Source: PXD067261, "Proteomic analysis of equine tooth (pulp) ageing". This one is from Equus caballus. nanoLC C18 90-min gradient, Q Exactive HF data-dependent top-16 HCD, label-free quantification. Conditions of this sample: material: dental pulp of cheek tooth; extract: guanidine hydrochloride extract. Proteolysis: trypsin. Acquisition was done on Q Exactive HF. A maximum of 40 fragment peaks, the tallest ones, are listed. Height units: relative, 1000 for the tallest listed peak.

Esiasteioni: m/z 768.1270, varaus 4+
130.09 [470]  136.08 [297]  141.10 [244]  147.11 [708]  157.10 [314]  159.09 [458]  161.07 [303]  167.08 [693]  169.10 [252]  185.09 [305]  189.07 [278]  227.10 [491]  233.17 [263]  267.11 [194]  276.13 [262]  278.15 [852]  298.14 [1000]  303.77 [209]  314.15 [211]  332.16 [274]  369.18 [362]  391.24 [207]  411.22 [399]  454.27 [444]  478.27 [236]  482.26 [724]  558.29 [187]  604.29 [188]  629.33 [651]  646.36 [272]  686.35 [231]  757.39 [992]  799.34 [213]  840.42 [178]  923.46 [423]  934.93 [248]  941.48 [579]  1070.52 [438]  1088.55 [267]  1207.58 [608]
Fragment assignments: 147.11 -> y1 +K | 278.15 -> y2 +M | 391.24 -> y3 +I | 478.27 -> y4 +S | 840.42 -> y7 +TFN | 1070.52 -> y9 +ET | 1207.58 -> y10 +H | 604.29 -> y10 2+ | 934.93 -> y17 2+ | 169.10 -> b2 +AP | 298.14 -> b3 +E | 369.18 -> b4 +A | 482.26 -> b5 +L | 629.33 -> b6 +F | 757.39 -> b7 +Q | 941.48 -> b9 +PS | 1088.55 -> b10 +F | 130.09 -> y1-NH3 | 923.46 -> b9-H2O | 141.10 -> a2 | 454.27 -> a5 | 157.10 -> internal PS-CO | 161.07 -> internal GM-CO | 167.08 -> internal PS-H2O | 185.09 -> internal PS | 189.07 -> internal GM | 227.10 -> internal PE | 267.11 -> internal HE | 276.13 -> internal FQ | 314.15 -> internal PSF-H2O | 332.16 -> internal PSF | 411.22 -> internal PEAL | 558.29 -> internal PEALF | 686.35 -> internal PEALFQ
First choice: APEALFQPSFLGMESSGIHETTFNSIMK
Estimated confidence: very high
Modified residues: none
Formula: C137H209N33O43S2
Theoretical neutral mass: 3068.4623 Da
Precursor error: +5.4 ppm
Explained intensity: 89%
Measured neutral mass: 3068.479 Da